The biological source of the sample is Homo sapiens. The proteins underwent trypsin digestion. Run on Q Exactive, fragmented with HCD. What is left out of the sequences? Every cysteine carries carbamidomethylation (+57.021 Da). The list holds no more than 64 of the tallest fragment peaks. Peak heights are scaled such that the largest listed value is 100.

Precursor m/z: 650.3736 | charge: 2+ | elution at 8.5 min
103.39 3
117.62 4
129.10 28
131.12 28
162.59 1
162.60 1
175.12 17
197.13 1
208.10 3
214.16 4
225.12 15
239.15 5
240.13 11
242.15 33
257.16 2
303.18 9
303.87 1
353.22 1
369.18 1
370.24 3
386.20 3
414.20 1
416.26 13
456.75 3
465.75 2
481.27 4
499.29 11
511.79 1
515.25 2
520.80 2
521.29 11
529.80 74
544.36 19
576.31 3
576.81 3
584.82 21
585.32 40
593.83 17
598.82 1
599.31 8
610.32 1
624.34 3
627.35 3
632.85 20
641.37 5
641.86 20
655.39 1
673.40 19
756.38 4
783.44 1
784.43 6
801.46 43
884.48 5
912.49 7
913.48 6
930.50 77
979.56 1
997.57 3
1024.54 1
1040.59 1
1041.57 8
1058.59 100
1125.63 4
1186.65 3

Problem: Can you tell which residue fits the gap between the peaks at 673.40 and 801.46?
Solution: The gap amounts to 128.06; the matching residue is glutamine (Q) at residue mass 128.06.

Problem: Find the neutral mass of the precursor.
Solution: From (m/z − 1.00728) × 2 we get 1298.733 Da.

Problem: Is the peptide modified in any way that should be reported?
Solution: No, none to report.

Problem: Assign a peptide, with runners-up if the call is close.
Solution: LQKEQEKLQR (0.99)

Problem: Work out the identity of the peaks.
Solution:
- y8, 1058.59
- y7, 930.50
- y8 2+, 529.80
- y6, 801.46
- y9-NH3 2+, 585.32
- b2, 242.15
- y9-H2O 2+, 584.82
- precursor-NH3 2+, 641.86
- y4, 544.36
- y5, 673.40
- y9 2+, 593.83
- y1, 175.12
- b2-NH3, 225.12
- y3, 416.26
- b4, 499.29
- y8-NH3 2+, 521.29
- y2, 303.18
- y8-NH3, 1041.57
- y7-H2O, 912.49
- y7-NH3, 913.48
- y6-NH3, 784.43
- precursor-H2O 2+, 641.37
- b7, 884.48
- b6, 756.38
- b4-H2O, 481.27
- a2, 214.16
- b9, 1125.63
- b3, 370.24
- y9, 1186.65
- b8, 997.57
- b5, 627.35
- y7-H2O 2+, 456.75
- internal-QKE, 386.20
- y7 2+, 465.75
- internal-QK, 257.16
- internal-KEQE, 515.25
- y8-H2O 2+, 520.80
- b8-H2O, 979.56
- y8-H2O, 1040.59
- b3-NH3, 353.22
- y6-H2O, 783.44
- y5-H2O, 655.39
- b5-NH3, 610.32

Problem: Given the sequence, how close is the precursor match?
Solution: With a calculated m/z of 650.3726, the error comes to +1.5 ppm.

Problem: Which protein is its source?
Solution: Eukaryotic translation initiation factor 4B (EIF4B, P23588), residues 380 to 389.